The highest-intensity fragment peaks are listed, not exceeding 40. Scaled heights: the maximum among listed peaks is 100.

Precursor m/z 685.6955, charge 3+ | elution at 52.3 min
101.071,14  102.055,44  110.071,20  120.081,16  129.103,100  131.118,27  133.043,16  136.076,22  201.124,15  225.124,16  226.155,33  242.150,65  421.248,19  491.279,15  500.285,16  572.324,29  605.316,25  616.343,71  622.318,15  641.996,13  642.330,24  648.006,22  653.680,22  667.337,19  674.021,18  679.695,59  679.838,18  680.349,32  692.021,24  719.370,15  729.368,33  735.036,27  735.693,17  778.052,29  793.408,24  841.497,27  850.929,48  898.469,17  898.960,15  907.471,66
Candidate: LQLN(+0.98)KVDEN(+0.98)GTPKPSSLGR, confident
PTMs: deamidation on N4 and deamidation on N9; Elemental formula: C87H147N25O32; Mass error: +0.1 ppm; Cleavages seen: 10 of 18; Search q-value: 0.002; Neutral mass: 2054.065 Da; Stretches of unproven order: E8-N9, G10-T11, P12-K13, P14-R19
What each peak is:
* 616.343 = y6
* 907.471 = y17²⁺
* 242.150 = b2
* 679.695 = precursor-H2O³⁺
* 850.929 = y16²⁺
* 102.055 = E immonium
* 226.155 = internal PK
* 729.368 = y14²⁺
* 841.497 = y8
* 605.316 = y17³⁺
* 793.408 = y15²⁺
* 648.006 = y18³⁺
* 421.248 = y8²⁺
* 679.838 = y13²⁺
* 898.469 = y17-H2O²⁺
* 225.124 = b2-NH3
* 500.285 = y10²⁺
* 491.279 = y10-H2O²⁺
* 201.124 = internal SL
* 622.318 = y12²⁺
* 898.960 = y17-NH3²⁺
* 101.071 = Q immonium

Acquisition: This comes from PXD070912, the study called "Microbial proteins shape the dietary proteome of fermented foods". Experimental condition: material: tempeh; extract: SDS lysate, S-Trap tryptic peptides. The digestion used trypsin. Peptides were fragmented with HCD and the spectra were recorded on Orbitrap Exploris 480.